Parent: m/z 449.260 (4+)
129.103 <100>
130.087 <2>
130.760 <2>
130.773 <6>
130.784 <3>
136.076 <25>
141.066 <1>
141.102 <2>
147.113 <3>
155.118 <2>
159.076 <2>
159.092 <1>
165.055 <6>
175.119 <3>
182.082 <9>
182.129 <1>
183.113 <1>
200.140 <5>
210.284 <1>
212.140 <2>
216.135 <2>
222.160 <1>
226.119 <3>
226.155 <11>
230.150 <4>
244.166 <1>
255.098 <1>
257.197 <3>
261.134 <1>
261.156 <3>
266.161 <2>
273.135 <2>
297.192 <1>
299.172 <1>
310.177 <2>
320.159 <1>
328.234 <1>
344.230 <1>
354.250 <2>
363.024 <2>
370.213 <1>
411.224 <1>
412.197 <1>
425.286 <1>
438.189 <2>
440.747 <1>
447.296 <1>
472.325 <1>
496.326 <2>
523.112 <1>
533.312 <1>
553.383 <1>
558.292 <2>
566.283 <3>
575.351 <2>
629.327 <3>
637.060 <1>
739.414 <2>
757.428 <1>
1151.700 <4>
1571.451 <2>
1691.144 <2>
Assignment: KNWHKSKKKAFTKY
Certainty: 0.99
Could also be: none
PTMs: none; Chemical formula: C85H132N24O19; Calculated mass: 1793.0101 Da; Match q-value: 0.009; Protein: Large ribosomal subunit protein uL3 (RPL3, P39023); Position in protein: 120-133; Protein's organism: Homo sapiens; Observed mass: 1793.011 Da; Order taken from the database: K1-H4, K5-K8
Fragment ions:
136.076: immonium Y
159.092: immonium W
182.082: y1
226.119: b2-17
310.177: y2
320.159: internal-AFT
328.234: internal-KKA
344.230: internal-KSK
370.213: y6-18^2
411.224: y3
412.197: b3-17
438.189: internal-NWH
472.325: internal-KSKK
558.292: y4
566.283: b4
629.327: y5
739.414: y6-18
757.428: y6

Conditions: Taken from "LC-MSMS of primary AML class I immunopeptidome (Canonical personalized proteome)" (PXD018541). Source species: Homo sapiens. Sample details: material: leukemic blasts; clinical group: acute myeloid leukemia; extract: MHC class I peptides. No protease digestion was performed before the peptides were measured. MS/MS acquired on Q Exactive HF.